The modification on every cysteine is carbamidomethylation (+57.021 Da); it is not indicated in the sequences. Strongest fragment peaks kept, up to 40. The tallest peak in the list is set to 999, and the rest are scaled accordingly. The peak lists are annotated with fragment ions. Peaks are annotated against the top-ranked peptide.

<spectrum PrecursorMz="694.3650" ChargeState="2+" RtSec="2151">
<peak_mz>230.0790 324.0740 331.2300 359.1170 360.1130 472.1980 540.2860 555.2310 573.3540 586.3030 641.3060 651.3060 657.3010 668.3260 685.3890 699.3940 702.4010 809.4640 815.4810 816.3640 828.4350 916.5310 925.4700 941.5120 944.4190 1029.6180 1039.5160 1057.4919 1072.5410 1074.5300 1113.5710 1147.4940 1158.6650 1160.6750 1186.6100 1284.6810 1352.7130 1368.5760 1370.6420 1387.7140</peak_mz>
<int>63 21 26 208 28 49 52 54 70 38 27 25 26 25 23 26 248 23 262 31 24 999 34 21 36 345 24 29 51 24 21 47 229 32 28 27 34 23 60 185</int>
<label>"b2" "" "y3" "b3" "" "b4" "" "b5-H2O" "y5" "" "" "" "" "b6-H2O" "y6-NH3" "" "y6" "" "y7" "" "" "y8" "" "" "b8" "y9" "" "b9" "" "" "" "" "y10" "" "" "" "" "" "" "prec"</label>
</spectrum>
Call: NDEITLEELIAK, firm, 99%
Bonds covered: 8 of 11
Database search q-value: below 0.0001
Stretches of unproven order: N1-D2, I10-K12

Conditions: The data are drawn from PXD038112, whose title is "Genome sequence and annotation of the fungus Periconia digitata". This sample is of Periconia digitata origin. Conditions of this sample: strain: Y3 (CNCM I-4278); material: mycelium. Proteins were proteolysed with trypsin. Recorded on timsTOF Pro.